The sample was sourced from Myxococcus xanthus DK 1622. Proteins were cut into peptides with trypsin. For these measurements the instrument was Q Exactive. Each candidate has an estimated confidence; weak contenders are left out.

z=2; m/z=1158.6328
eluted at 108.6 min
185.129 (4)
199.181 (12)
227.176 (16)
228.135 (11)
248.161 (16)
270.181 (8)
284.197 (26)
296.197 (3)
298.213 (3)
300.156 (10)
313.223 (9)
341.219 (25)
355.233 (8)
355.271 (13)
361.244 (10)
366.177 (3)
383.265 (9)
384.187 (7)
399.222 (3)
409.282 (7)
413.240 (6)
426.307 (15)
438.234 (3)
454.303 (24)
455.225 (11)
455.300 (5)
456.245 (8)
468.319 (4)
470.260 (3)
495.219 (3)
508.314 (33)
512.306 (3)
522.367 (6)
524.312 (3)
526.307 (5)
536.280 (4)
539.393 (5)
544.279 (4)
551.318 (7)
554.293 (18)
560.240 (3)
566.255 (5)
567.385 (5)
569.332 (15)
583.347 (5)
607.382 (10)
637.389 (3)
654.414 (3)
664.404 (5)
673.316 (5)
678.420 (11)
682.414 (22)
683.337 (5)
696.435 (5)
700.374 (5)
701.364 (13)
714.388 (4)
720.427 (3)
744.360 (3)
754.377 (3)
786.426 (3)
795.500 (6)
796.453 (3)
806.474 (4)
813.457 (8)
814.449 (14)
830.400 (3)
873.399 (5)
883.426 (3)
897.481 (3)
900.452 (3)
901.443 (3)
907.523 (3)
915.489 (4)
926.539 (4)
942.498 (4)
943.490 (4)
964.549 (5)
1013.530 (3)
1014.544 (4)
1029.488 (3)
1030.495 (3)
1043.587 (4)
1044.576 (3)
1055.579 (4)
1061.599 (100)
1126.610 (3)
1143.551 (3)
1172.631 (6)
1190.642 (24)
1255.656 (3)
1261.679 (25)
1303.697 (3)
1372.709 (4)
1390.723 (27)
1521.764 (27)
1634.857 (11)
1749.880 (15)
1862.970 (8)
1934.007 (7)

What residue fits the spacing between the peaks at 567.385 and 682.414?
The gap is 115.029, which matches aspartate (D), residue mass 115.027.

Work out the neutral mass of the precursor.
A neutral mass of 2315.251 Da follows from (m/z − 1.00728) × 2.

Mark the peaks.
y2+ +TK = 248.161, y3+ +I = 361.244, y4+ +F = 508.314, y5+ +V = 607.382, y6+ +A = 678.420, y7+ +Q = 806.474, y8+ +T = 907.523, y9+ +G = 964.549, y10+ +P = 1061.599, y11+ +E = 1190.642, y12+ +A = 1261.679, y13+ +E = 1390.723, y14+ +M = 1521.764, y15+ +L = 1634.857, y16+ +D = 1749.880, y17+ +L = 1862.970, y18+ +A = 1934.007, b2+ +IL = 227.176, b3+ +G = 284.197, b4+ +V = 383.265, b5+ +A = 454.303, b6+ +L = 567.385, b7+ +D = 682.414, b8+ +L = 795.500, b9+ +M = 926.539, b10+ +E = 1055.579, b11+ +A = 1126.610, b12+ +E = 1255.656, y10-H2O+ = 1043.587, y10-NH3+ = 1044.576, y11-H2O+ = 1172.631, y13-H2O+ = 1372.709, b7-H2O+ = 664.404, a2+ = 199.181, a4+ = 355.271, a5+ = 426.307, a6+ = 539.393, internal AL = 185.129, internal GVA = 228.135, internal LGV = 270.181, internal ALD = 300.156, internal LGVA = 341.219, internal PGTQ = 384.187, internal VALD = 399.222, internal ALDL = 413.240, internal PGTQA = 455.225, internal PGTQAV = 554.293

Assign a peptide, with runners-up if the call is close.
ILGVALDLMEAEPGTQAVFITK (prob. 99%)

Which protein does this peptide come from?
PhoH family protein (MXAN_3188, Q1D7I4), residues 102 to 123.